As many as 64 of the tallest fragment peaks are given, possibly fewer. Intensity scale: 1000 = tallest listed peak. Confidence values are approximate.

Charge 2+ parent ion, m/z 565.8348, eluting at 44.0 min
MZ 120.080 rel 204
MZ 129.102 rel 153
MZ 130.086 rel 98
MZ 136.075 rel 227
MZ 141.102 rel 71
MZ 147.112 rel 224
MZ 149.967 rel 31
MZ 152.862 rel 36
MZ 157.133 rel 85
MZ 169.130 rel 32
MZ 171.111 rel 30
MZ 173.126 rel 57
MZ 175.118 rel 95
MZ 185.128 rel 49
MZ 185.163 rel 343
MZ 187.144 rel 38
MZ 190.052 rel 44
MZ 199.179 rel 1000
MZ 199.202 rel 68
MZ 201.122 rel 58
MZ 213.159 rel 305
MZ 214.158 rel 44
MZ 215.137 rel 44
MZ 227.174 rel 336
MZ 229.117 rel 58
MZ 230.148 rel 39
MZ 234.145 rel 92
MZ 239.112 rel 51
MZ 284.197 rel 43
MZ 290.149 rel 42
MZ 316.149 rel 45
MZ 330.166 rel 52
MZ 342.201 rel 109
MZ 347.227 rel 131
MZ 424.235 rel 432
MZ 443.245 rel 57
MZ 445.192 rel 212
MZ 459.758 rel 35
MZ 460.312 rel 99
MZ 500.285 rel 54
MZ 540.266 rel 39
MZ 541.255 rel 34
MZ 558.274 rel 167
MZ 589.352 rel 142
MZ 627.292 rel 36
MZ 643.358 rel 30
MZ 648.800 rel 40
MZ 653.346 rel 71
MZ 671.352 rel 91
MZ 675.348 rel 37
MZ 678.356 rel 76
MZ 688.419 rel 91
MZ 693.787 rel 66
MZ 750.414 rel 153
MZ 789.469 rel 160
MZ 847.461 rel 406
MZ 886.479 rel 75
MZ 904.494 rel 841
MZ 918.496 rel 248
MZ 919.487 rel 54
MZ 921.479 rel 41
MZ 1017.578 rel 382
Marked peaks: 147.112 = y1, 234.145 = y2, 347.227 = y3, 460.312 = y4, 589.352 = y5, 688.419 = y6, 789.469 = y7, 904.494 = y8, 1017.578 = y9, 227.174 = b2, 342.201 = b3, 443.245 = b4, 671.352 = b6, 129.102 = y1-H2O, 130.086 = y1-NH3, 886.479 = y8-H2O, 500.285 = y9-H2O^2, 653.346 = b6-H2O, 199.179 = a2, 643.358 = a6, 173.126 = int(TV-CO), 201.122 = int(TV), 229.117 = int(LD), 316.149 = int(DTV), 330.166 = int(LDT), 445.192 = int(DTVE)
Peptide call: ILDTVEILSK [firm, 99%]
Formula: C51H91N11O17 | Calculated mass: 1129.6594 Da | Precursor mass error: -3.9 ppm | Share of listed intensity explained: 55% | Backbone bonds with an ion: 9 of 9 | Protein: Transducer of Cdc42-dependent actin assembly protein 1 homolog (toca-1, Q19253) | Taxon: Caenorhabditis elegans | Measured neutral mass: 1129.655 Da

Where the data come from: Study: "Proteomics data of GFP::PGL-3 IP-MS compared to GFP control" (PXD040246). The sample analysed here came from Caenorhabditis elegans. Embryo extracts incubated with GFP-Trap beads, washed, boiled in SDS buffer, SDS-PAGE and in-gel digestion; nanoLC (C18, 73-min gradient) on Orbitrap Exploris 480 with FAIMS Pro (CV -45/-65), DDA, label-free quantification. Conditions of this sample: material: embryos; treatment: heat stress (26 °C); extract: GFP-Trap immunoprecipitation. The peptides come from proteins digested with trypsin. The fragmentation method was HCD, and the measurements were made on Orbitrap Exploris 480.